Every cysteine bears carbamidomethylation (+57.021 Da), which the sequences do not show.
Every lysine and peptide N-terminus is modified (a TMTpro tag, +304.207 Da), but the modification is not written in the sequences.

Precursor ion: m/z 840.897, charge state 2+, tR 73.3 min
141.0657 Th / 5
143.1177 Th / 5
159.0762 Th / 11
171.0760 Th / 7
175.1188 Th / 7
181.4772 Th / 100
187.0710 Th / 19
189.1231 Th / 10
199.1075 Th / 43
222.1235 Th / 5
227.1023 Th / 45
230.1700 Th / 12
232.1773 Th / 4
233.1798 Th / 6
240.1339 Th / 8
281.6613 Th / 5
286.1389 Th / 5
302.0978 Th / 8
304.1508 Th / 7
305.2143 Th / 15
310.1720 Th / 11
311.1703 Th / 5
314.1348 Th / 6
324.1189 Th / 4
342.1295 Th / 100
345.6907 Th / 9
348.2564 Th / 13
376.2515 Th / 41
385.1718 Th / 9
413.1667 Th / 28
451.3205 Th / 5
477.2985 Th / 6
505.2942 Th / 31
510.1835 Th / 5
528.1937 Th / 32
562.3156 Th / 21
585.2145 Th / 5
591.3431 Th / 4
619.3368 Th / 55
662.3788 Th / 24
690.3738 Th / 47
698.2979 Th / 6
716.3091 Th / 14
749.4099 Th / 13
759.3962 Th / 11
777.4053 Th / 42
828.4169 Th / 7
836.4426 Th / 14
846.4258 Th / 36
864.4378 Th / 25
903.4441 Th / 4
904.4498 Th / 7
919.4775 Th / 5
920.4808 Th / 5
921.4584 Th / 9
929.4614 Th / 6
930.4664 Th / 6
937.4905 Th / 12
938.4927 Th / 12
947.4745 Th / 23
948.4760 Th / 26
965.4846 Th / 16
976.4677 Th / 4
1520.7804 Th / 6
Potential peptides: {"AEGGASSTPEDADGI": "99%"}
Monoisotopic mass: 1679.7811 Da | Matched intensity: 64% | Bonds covered: 10 of 14 | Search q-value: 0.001 | From protein: Ring finger protein 113A2 (Rnf113a2, Q14B01) | Location: 323-337 | Measured neutral mass: 1679.779 Da | Residues whose order the peaks leave open: P9-A12, G14-I15
Assignments:
m/z 189.1231: y2 +GI
m/z 304.1508: y3 +D
m/z 716.3091: y7
m/z 376.2515: b1 +A
m/z 505.2942: b2 +E
m/z 562.3156: b3 +G
m/z 619.3368: b4 +G
m/z 690.3738: b5 +A
m/z 777.4053: b6 +S
m/z 864.4378: b7 +S
m/z 965.4846: b8 +T
m/z 286.1389: y3-H2O
m/z 698.2979: y7-H2O
m/z 759.3962: b6-H2O
m/z 846.4258: b7-H2O
m/z 947.4745: b8-H2O
m/z 348.2564: a1
m/z 477.2985: a2
m/z 591.3431: a4
m/z 662.3788: a5
m/z 749.4099: a6
m/z 836.4426: a7
m/z 937.4905: a8
m/z 302.0978: int. DAD
m/z 324.1189: int. PED-H2O
m/z 342.1295: int. PED
m/z 413.1667: int. PEDA
m/z 528.1937: int. PEDAD
m/z 585.2145: int. PEDADG
m/z 305.2143: tag ion
m/z 938.4927: a8 iso1
m/z 948.4760: b8-H2O iso1

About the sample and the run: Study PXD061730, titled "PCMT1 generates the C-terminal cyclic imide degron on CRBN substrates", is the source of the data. Species listed for the study: Homo sapiens and Mus musculus. Urea lysis, reduction and alkylation, methanol-chloroform precipitation, Lys-C/trypsin digestion, TMTpro 16-plex labelling, high-pH reverse-phase fractionation into 20 pooled fractions, LC-MS/MS on an Orbitrap Eclipse. Sample conditions: run type: fraction series; material: hippocampus; tmt channels: wild type and Crbn knockout mice (4 each); fraction: 10. The digest was prepared with trypsin. MS/MS on Orbitrap Eclipse, fragmentation by HCD.